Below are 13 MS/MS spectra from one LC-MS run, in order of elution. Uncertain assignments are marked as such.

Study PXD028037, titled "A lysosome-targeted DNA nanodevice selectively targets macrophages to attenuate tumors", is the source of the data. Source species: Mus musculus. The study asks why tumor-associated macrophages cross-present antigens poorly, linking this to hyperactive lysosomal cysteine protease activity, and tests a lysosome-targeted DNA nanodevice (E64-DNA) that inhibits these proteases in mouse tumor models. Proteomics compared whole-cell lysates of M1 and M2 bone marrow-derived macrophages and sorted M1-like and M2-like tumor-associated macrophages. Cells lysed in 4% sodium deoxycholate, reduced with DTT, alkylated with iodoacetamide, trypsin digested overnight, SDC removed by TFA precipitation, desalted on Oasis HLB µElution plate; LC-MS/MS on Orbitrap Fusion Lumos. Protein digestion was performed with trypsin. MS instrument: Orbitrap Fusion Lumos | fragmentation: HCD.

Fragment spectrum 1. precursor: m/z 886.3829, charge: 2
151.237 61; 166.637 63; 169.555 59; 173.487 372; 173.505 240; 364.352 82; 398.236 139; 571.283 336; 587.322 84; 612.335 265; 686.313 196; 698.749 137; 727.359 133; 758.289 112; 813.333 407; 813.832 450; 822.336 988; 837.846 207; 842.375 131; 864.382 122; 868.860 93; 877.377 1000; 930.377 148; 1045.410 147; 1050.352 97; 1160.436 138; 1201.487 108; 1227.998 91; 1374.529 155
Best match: not identified
Precursor neutral mass: 1770.751 Da

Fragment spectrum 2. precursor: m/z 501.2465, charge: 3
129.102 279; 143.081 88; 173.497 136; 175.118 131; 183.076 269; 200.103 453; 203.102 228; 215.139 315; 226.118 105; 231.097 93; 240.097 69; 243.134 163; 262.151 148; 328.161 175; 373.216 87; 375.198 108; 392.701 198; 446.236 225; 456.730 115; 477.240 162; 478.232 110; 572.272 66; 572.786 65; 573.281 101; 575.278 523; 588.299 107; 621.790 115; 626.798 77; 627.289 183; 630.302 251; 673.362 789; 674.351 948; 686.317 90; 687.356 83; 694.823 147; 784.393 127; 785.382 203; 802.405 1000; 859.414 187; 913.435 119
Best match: LEN[Deamidated]NDNKPVTNSR
Chance of being right: 0.35
Other possibilities: LENN[Deamidated]DNKPVTNSR (0.30); LENNDN[Deamidated]KPVTNSR (0.30)
The site of the modification is ambiguous.
Precursor neutral mass: 1500.718 Da
Annotation, assuming the first: 175.118 = y1, 215.139 = a2, 243.134 = b2, 262.151 = y2, 477.240 = y4, 572.786 = y10++, 621.790 = y11-NH3++, 630.302 = y11++, 673.362 = y6, 694.823 = y12++

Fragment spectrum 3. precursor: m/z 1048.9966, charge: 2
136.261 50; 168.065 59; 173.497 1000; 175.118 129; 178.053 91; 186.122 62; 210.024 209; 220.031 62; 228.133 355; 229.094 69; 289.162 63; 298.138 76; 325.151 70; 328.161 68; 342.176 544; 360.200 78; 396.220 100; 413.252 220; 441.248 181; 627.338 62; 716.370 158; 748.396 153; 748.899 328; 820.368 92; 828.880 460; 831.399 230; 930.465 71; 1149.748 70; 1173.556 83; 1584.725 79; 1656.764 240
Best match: INNVPAEGENEVN[Deamidated]NELANR
Chance of being right: 0.95
Formula: C85H137N27O35
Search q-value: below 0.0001
Precursor neutral mass: 2095.979 Da
Annotation: 175.118 = y1, 228.133 = b2, 229.094 = int(NN), 289.162 = y2, 298.138 = int(PAE), 325.151 = b3-NH3, 328.161 = int(NNV), 342.176 = b3, 360.200 = y3, 413.252 = a4, 441.248 = b4, 716.370 = y6, 820.368 = y15-NH3++, 828.880 = y15++, 831.399 = y7, 930.465 = y8, 1173.556 = y10, 1656.764 = y15

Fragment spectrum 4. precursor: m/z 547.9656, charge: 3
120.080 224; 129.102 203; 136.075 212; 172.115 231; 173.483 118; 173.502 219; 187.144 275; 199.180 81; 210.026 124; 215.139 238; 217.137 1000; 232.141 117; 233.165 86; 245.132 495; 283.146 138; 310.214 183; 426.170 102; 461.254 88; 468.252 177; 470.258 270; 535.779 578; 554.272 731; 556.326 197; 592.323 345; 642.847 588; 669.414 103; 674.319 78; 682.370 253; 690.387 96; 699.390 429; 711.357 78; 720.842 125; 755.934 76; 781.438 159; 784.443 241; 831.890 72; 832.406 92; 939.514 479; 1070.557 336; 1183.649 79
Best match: MLITIMGTVKPN[Ammonia-loss]ANR
Chance of being right: 0.35
Other possibilities: MLITIMGTVKPNAN[Ammonia-loss]R (0.35)
The site of the modification is ambiguous.
Precursor neutral mass: 1640.875 Da
Annotation, assuming the first: 215.139 = int(IT), 217.137 = a2, 245.132 = b2, 461.254 = y9-H2O++, 470.258 = y9++, 535.779 = y10++, 554.272 = y5, 592.323 = y11++, 642.847 = y12++, 682.370 = y6, 690.387 = y13-H2O++, 699.390 = y13++, 755.934 = y14++, 781.438 = y7, 939.514 = y9, 1070.557 = y10, 1183.649 = y11

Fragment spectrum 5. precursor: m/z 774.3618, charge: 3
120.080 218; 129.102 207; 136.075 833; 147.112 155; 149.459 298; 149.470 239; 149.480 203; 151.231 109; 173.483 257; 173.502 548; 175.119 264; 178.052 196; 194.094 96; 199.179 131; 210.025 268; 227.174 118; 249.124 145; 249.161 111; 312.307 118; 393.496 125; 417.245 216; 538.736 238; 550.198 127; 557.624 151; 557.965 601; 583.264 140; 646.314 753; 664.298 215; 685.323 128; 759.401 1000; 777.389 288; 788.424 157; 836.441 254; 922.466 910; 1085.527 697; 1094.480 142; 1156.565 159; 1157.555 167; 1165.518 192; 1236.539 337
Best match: SREYQLN[Deamidated]DSAAYYLNDLER
Chance of being right: 0.90
Formula: C100H149N27O37
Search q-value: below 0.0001
Precursor neutral mass: 2320.064 Da
Annotation: 136.075 = Y immonium, 175.119 = y1, 417.245 = y3, 538.736 = b9-H2O++, 583.264 = b10++, 646.314 = y5, 664.298 = b5, 759.401 = y6, 777.389 = b6, 922.466 = y7, 1085.527 = y8, 1094.480 = b9, 1156.565 = y9, 1165.518 = b10, 1236.539 = b11

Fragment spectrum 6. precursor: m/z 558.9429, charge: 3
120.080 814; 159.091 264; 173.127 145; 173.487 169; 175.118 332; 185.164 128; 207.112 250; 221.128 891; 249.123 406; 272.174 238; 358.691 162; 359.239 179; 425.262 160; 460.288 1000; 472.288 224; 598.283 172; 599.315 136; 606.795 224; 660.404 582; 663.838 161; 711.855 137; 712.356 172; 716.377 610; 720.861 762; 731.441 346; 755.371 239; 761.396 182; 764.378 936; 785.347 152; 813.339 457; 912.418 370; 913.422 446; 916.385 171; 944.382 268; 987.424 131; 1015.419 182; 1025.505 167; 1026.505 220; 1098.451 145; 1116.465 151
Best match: FSNEEIAMATVTALR with a sodium ion in place of a proton (+21.982 Da); the site is not settled
Chance of being right: 0.90
Precursor neutral mass: 1673.807 Da
Annotation: 120.080 = F immonium, 175.118 = y1, 207.112 = a2, 359.239 = y3, 460.288 = y4, 599.315 = y11++, 660.404 = y6, 663.838 = y12++, 711.855 = y13-H2O++, 712.356 = y13-H2O++ M+1, 720.861 = y13++, 731.441 = y7, 755.371 = y14-H2O++, 764.378 = y14++, 785.347 = a7, 813.339 = b7, 916.385 = a8, 944.382 = b8, 987.424 = a9, 1015.419 = b9, 1098.451 = b10-H2O, 1116.465 = b10

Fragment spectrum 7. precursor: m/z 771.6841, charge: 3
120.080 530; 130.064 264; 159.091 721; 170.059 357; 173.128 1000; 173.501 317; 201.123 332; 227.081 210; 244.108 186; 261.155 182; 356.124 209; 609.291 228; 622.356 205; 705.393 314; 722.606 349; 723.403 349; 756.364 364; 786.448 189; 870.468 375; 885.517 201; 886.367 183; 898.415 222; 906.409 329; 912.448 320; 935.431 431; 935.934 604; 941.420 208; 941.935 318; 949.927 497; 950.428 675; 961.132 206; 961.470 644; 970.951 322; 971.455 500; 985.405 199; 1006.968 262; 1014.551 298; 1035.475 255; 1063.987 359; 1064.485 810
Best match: WGEAGAEYVVESTGVFTTMEK with a sodium ion in place of a proton (+21.982 Da); the site is not settled
Chance of being right: 0.40
Precursor neutral mass: 2312.030 Da
Annotation: 120.080 = F immonium, 159.091 = W immonium, 244.108 = b2, 609.291 = y5, 756.364 = y6, 898.415 = y16-NH3++, 912.448 = y8, 935.431 = y17++, 935.934 = y17++ M+1, 970.951 = y18++, 971.455 = y18++ M+1, 985.405 = b9, 1035.475 = y19++, 1063.987 = y20++, 1064.485 = y20++ M+1

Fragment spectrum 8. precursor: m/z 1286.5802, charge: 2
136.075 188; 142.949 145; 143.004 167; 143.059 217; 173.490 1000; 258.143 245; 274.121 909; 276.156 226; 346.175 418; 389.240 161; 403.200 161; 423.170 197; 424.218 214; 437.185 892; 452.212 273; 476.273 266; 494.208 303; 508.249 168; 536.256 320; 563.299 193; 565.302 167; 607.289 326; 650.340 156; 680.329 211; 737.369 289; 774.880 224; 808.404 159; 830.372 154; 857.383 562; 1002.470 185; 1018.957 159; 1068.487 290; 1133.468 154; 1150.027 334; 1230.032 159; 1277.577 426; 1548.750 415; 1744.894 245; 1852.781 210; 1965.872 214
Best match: LC[Carbamidomethyl]YVALDFEQEMATAASSSSLEK with a sodium ion in place of a proton (+21.982 Da); the site is not settled
Chance of being right: 0.90
Precursor neutral mass: 2571.146 Da
Annotation: 136.075 = Y immonium, 258.143 = y2-H2O, 274.121 = b2, 276.156 = y2, 389.240 = y3, 423.170 = int(C[Carbamidomethyl]YV), 437.185 = b3, 476.273 = y4, 494.208 = int(C[Carbamidomethyl]YVA), 536.256 = b4, 563.299 = y5, 607.289 = b5, 650.340 = y6, 737.369 = y7, 808.404 = y8, 1018.957 = y19++, 1068.487 = y20++, 1150.027 = y21++, 1230.032 = y22++, 1277.577 = prec-H2O++, 1852.781 = y17, 1965.872 = y18

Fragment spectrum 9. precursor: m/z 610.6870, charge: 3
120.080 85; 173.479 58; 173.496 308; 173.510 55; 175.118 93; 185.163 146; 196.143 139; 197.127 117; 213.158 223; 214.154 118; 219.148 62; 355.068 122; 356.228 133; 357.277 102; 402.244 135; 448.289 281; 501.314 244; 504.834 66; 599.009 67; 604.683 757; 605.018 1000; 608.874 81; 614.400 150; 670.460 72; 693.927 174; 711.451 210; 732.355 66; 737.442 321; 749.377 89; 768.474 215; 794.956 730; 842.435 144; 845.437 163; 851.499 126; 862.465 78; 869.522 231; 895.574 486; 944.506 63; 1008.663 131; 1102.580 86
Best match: no peptide assigned
Precursor neutral mass: 1829.039 Da

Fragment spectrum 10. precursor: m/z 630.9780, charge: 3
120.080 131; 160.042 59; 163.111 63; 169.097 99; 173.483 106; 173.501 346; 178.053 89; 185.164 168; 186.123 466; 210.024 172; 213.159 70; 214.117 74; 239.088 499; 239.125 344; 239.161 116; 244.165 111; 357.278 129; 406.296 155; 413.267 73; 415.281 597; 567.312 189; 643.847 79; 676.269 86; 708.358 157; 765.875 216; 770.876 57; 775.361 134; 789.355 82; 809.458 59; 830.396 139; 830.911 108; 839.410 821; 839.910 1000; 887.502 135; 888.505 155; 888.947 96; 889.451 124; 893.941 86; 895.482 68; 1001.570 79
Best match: unidentified
Precursor neutral mass: 1889.912 Da

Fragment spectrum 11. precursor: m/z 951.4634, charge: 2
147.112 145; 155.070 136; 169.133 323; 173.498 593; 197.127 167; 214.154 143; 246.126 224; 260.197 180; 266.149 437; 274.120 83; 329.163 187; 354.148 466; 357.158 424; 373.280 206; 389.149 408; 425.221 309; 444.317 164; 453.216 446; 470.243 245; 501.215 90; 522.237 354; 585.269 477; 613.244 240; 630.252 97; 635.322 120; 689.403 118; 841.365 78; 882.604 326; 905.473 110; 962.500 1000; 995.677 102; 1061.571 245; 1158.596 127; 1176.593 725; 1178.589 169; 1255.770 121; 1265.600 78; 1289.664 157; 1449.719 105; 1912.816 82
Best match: C[Pyro-carbamidomethyl]LPVC[Carbamidomethyl]IDVGTDNMALLK
Chance of being right: 0.70
Precursor neutral mass: 1900.912 Da
Annotation: 147.112 = y1, 169.133 = int(PV-CO), 197.127 = int(PV), 246.126 = int(C[Carbamidomethyl]I-CO), 260.197 = y2, 274.120 = int(C[Carbamidomethyl]I), 354.148 = b3, 357.158 = int(PVC[Carbamidomethyl]), 373.280 = y3, 389.149 = int(C[Carbamidomethyl]ID), 425.221 = a4, 444.317 = y4, 453.216 = b4, 470.243 = int(LPVC[Carbamidomethyl]), 585.269 = int(PVC[Carbamidomethyl]ID), 613.244 = b5, 689.403 = y6, 841.365 = b7, 905.473 = y8, 962.500 = y9, 1061.571 = y10, 1158.596 = y11-H2O, 1176.593 = y11, 1289.664 = y12, 1449.719 = y13

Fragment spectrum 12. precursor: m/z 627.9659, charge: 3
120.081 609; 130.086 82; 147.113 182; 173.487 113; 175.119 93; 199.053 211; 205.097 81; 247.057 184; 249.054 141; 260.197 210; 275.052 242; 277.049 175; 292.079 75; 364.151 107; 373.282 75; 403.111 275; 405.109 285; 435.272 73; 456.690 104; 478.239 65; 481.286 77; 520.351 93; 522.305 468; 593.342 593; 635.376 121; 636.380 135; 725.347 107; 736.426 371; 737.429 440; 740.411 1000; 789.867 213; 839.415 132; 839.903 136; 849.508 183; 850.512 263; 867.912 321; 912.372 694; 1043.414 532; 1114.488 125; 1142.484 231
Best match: FGVEQDVDMVFASFIR with a sodium ion in place of a proton (+21.982 Da) (unlocalised)
Chance of being right: 0.90
Precursor neutral mass: 1880.876 Da
Annotation: 120.081 = F immonium, 175.119 = y1, 205.097 = b2, 435.272 = y3, 522.305 = y4, 593.342 = y5, 725.347 = y12++, 740.411 = y6, 789.867 = y13++, 867.912 = y15++, 912.372 = b8, 1043.414 = b9, 1114.488 = a10, 1142.484 = b10

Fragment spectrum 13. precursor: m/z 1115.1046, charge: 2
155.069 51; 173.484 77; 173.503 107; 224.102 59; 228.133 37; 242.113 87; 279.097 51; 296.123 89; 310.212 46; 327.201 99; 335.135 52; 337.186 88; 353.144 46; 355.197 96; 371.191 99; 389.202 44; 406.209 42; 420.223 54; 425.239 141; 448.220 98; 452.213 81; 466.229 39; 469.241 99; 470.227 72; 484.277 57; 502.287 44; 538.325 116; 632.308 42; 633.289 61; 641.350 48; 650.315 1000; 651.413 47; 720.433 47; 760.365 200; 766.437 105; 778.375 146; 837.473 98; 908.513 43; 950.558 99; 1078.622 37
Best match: ISTSLPVLDLIDAIQPGSINY
Chance of being right: 0.90
Formula: C101H165N23O33
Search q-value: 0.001
Precursor neutral mass: 2228.195 Da
Annotation: 224.102 = int(PGS-H2O), 228.133 = int(IN), 242.113 = int(PGS), 279.097 = y2-NH3, 296.123 = y2, 310.212 = int(LPV), 355.197 = int(PGSI), 371.191 = b4-H2O, 389.202 = b4, 425.239 = int(PVLD), 469.241 = int(PGSIN), 484.277 = b5-H2O, 502.287 = b5, 538.325 = int(PVLDL), 632.308 = y6-H2O, 633.289 = y6-NH3, 650.315 = y6, 760.365 = y7-H2O, 778.375 = y7, 908.513 = b9-H2O